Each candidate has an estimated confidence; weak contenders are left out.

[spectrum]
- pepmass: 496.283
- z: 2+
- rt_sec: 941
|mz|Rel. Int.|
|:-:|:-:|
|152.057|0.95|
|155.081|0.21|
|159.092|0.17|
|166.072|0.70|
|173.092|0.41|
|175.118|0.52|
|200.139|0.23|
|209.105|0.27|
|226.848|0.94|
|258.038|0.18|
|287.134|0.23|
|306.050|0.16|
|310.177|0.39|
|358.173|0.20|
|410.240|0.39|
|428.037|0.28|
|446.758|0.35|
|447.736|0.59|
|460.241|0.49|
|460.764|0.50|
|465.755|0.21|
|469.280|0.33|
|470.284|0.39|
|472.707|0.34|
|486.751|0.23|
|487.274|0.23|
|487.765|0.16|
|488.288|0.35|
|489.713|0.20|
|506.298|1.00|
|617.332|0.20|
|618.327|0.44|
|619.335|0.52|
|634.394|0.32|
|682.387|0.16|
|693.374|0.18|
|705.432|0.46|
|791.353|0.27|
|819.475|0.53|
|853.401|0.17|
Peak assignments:
* 310.177 = y2 +YK
* 506.298 = y4 +PV
* 634.394 = y5 +K
* 705.432 = y6 +A
* 819.475 = y7 +N
* 410.240 = y7++
* 460.764 = y8++ +T
* 173.092 = b2 +AT
* 287.134 = b3 +N
* 358.173 = b4 +A
* 682.387 = b7 +KPV
* 488.288 = y4-H2O
* 155.081 = b2-H2O
* 487.274 = precursor-H2O++
* 487.765 = precursor-NH3++
Suggested sequence: ATNAKPVYK
Estimated probability: 0.99
Next best: nothing close
Chemical formula: C45H74N12O13; Calculated mass: 990.5498 Da; From protein: Uridylate kinase (pyrH, P0A7F1); Protein's organism: Escherichia coli; Order taken from the database: P6-V7, Y8-K9

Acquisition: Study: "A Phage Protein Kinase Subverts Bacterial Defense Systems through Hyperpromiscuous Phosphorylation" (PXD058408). Sampled organism(s): Escherichia coli. Recorded for this sample: material: cells. The enzyme used for digestion was trypsin. Fragmentation = HCD.